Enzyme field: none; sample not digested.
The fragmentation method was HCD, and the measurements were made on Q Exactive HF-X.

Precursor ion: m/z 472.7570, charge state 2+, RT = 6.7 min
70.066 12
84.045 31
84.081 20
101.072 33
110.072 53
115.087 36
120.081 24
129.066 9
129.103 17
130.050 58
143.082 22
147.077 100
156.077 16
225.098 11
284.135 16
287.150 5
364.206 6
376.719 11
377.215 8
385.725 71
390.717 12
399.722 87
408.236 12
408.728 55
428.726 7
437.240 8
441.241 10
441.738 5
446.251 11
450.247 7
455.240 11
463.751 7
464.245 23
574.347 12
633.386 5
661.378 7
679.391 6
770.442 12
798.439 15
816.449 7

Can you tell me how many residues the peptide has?
It has 8 residues.

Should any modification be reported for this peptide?
Negative.

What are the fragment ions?
147.077: y(1) | 284.135: y(2) | 437.240: y(7)(2+) | 143.082: b(2) | 446.251: b(4) | 574.347: b(5) | 661.378: b(6) | 798.439: b(7) | 399.722: b(7)(2+) | 129.066: y(1)-H2O | 130.050: y(1)-NH3 | 428.726: y(7)-NH3(2+) | 390.717: b(7)-H2O(2+) | 115.087: a(2) | 633.386: a(6) | 770.442: a(7) | 463.751: precursor-H2O(2+) | 464.245: precursor-NH3(2+) | 225.098: internal SH | 84.045: imm. Q-NH3 | 84.081: imm. K-NH3 | 101.072: imm. Q | 110.072: imm. H | 120.081: imm. F

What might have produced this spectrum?
AAFRKSHQ (almost certain, 99%)

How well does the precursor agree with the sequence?
Referenced to the computed m/z of 472.7567, the error is +0.7 ppm.

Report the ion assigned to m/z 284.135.
m/z 284.135 is y(2): the last 2 residues (HQ), charge 1+.

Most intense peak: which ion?
Assignment for m/z 147.077: y(1), i.e. the last residue (Q), charge 1+.

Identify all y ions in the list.
y1, y2 and y7.